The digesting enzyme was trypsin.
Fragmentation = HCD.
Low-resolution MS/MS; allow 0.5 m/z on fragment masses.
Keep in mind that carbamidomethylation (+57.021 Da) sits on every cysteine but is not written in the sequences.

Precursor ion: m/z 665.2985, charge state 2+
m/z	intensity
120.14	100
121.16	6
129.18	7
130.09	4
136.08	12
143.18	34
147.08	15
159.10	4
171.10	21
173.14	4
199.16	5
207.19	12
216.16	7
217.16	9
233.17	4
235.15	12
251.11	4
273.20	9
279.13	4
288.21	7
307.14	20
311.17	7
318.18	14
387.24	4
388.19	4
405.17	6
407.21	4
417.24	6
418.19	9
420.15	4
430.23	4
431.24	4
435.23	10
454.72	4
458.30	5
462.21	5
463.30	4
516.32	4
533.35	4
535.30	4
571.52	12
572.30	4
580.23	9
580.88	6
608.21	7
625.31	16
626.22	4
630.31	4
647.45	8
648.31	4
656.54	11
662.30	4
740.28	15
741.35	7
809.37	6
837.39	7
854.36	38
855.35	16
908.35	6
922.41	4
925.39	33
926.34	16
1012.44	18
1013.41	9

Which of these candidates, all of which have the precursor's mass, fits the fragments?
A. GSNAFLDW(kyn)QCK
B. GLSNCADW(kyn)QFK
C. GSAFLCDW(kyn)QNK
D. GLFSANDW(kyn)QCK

Choose D, GLFSANDW(kyn)QCK.

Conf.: probable, 90%
Labelled peaks:
y(1) 147.08
y(2) 307.14
y(3) 435.23
y(4) 625.31
y(5) 740.28
y(6) 854.36
y(7) 925.39
y(8) 1012.44
y(9)²⁺ 580.23
b(2) 171.10
b(3) 318.18
b(4) 405.17
y(1)-H2O 129.18
y(3)-H2O 417.24
y(3)-NH3 418.19
y(4)-NH3 608.21
y(6)-NH3 837.39
y(7)-NH3 908.35
b(4)-H2O 387.24
b(5)-H2O 458.30
a(2) 143.18
precursor-H2O²⁺ 656.54
immonium F 120.14
y(4) 13C 626.22
y(5) 13C 741.35
y(6) 13C 855.35
y(7) 13C 926.34
y(8) 13C 1013.41